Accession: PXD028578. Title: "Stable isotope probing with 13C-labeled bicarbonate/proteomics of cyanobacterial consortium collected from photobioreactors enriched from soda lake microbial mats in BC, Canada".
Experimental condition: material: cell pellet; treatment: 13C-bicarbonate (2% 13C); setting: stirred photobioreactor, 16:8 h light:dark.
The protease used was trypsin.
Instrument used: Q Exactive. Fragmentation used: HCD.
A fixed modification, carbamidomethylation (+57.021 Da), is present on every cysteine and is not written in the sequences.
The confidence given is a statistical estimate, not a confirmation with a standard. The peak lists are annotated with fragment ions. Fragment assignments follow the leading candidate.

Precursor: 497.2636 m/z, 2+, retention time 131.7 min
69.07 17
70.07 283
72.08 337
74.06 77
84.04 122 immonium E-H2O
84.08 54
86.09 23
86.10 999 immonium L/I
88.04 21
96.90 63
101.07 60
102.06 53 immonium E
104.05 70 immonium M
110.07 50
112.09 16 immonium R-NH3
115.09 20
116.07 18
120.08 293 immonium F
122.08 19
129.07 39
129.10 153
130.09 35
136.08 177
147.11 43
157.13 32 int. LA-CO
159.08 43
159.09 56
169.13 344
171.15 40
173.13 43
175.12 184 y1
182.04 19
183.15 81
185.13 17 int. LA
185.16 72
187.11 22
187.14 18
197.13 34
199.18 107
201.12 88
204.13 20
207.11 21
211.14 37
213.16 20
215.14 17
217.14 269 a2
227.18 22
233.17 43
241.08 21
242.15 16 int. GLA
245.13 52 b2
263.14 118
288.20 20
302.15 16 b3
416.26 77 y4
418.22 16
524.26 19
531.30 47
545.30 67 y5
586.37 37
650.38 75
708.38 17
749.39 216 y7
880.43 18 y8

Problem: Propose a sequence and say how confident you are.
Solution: LMGFEGLAR (confidence 98%)

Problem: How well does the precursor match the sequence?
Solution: Theory gives m/z 497.2629; the error is then +1.3 ppm.